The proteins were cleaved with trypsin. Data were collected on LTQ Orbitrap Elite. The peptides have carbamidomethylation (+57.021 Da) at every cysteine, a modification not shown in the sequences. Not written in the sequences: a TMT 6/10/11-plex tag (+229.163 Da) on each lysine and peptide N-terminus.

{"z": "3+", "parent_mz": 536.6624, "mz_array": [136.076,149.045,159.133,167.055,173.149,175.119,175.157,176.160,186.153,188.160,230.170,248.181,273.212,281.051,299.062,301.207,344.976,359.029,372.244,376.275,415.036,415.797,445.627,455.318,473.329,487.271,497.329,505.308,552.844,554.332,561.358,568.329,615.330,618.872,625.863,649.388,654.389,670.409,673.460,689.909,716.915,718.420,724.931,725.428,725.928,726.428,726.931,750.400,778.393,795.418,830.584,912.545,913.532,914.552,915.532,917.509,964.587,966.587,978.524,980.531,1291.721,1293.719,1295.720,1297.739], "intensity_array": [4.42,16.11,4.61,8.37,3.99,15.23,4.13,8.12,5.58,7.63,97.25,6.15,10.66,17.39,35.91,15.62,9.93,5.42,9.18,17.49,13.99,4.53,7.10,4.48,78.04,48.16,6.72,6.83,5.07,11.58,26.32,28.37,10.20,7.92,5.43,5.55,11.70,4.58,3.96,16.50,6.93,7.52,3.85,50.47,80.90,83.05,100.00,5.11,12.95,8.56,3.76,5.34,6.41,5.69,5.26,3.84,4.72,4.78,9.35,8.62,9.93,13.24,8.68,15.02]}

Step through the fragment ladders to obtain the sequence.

The precursor m/z of 536.6624 at charge 3+ translates to a neutral mass of 1606.965 Da.

y ladder, starting at 19.018 for water plus a proton, read from the C-terminus:
y1 376.275: +357.257 = K(+229.16)
y2 473.329: +97.054 = P
y3 830.584: +357.255 = K(+229.16)
Subtracting the last y ion from MH+: 777.39 = a stretch of undetermined residues

The b-ion series, read from the N-terminus, with a start of 1.007 (one proton):
b1 301.207: +300.200 = A with the terminal +229.16
b2 372.244: +71.037 = A
b3 487.271: +115.027 = D
b4 615.330: +128.059 = Q
b5 778.393: +163.063 = Y
Going from the last b ion to the whole peptide (MH+ minus water): 811.57 = a stretch of undetermined residues

Calculated mass 1606.965 Da; matched peptide AADQYKPK.

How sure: 0.99
Peak identities: immonium Y (136.076) | cleaved tag (230.170) | a1 (273.212) | b1 (301.207) | b2 (372.244) | y1 (376.275) | y3^2 (415.797) | y2-H2O (455.318) | y2 (473.329) | b3 (487.271) | y4^2 (497.329) | y5-NH3^2 (552.844) | y5^2 (561.358) | b6^2 (568.329) | b4 (615.330) | y6^2 (618.872) | internal QYK (649.388) | y7^2 (654.389) | a5 (750.400) | b5 (778.393) | y3 (830.584)